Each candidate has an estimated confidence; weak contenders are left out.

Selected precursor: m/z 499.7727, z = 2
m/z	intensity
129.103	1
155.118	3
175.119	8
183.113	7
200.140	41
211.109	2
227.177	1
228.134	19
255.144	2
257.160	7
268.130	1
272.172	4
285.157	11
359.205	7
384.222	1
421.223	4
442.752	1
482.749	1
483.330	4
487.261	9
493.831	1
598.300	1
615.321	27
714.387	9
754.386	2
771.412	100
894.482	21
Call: NLGVQQSPR [0.99]
PTMs: none
Elemental formula: C41H71N15O14
Calculated monoisotopic mass: 997.5305 Da
Matched intensity: 85%
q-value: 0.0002
Taxon: Trichoplusia ni
Measured neutral mass: 997.531 Da
Fragment ions:
  175.12 y(1)
  200.14 a(2)
  211.11 b(2)-NH3
  228.13 b(2)
  255.14 y(2)-NH3
  257.16 a(3)
  268.13 b(3)-NH3
  272.17 y(2)
  285.16 b(3)
  359.21 y(3)
  384.22 b(4)
  442.75 y(8) 2+
  487.26 y(4)
  598.30 y(5)-NH3
  615.32 y(5)
  714.39 y(6)
  754.39 y(7)-NH3
  771.41 y(7)

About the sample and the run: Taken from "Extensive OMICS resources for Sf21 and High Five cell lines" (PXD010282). Species in the dataset: Spodoptera frugiperda and Trichoplusia ni. The peptides come from proteins digested with trypsin. Note that fragments of known charge are reported as if singly charged.